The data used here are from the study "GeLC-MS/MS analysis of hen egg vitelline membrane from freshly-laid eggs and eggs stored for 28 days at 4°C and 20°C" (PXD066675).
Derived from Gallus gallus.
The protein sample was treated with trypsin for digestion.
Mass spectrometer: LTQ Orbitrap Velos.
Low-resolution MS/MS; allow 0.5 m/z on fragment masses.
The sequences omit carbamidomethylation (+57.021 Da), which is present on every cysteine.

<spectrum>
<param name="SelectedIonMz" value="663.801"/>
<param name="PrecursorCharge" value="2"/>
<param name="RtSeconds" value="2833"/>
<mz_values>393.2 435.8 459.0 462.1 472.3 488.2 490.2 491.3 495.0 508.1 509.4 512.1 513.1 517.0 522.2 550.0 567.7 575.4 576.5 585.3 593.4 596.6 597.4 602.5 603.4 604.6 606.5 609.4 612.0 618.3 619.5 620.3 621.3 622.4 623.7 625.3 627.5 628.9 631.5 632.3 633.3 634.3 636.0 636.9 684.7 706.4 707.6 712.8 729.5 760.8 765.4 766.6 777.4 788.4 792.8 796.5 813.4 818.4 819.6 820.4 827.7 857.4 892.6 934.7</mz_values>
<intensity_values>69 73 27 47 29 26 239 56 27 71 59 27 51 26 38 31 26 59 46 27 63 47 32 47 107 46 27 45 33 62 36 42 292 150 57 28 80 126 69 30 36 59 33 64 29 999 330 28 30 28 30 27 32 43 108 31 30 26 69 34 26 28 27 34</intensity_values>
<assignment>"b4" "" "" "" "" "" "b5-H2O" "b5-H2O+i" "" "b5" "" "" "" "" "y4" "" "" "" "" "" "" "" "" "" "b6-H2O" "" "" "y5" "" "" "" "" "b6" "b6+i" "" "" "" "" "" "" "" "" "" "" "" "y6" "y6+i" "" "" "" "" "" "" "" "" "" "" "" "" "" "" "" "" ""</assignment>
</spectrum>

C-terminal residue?
Arginine, i.e. R.

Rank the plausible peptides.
{"YGGDDIPSSPYR": "99%"}

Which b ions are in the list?
b4, b5 and b6.

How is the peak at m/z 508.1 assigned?
The m/z 508.1 peak is b5, meaning the first 5 residues (YGGDD), charge 1+.

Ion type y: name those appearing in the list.
y4, y5 and y6.

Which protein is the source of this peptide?
Filamin B (FLNB, A0A1D5NYG3), residues 1643 to 1654.